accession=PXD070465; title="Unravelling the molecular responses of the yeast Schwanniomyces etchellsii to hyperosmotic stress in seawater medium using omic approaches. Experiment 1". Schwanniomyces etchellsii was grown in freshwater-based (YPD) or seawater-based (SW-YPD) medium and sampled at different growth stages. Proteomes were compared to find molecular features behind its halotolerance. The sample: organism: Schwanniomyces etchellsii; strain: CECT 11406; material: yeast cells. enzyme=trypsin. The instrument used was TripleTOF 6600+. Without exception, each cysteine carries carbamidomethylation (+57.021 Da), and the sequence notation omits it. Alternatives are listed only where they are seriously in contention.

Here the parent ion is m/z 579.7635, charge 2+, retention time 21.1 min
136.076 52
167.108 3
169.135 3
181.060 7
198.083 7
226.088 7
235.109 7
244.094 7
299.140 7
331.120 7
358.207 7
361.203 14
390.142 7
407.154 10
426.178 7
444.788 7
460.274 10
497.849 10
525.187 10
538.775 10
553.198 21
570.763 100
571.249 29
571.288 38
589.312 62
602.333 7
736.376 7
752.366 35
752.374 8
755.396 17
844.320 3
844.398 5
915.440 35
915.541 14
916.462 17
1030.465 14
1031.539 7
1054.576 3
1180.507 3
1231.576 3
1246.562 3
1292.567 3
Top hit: QDYYEVWR (confident, 99%)
PTMs: none
Calculated monoisotopic mass: 1157.5142 Da
Error: -1.5 ppm
Backbone bonds with an ion: 6 of 7
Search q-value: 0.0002
Order not fixed by the main ion series: W7-R8
Fragment annotation:
* 361.203 = y2
* 460.274 = y3
* 589.312 = y4
* 752.374 = y5
* 915.440 = y6
* 1030.465 = y7
* 244.094 = b2
* 407.154 = b3
* 553.198 = b4-NH3
* 570.763 = precursor-H2O++
* 571.249 = precursor-NH3++
* 136.076 = imm. Y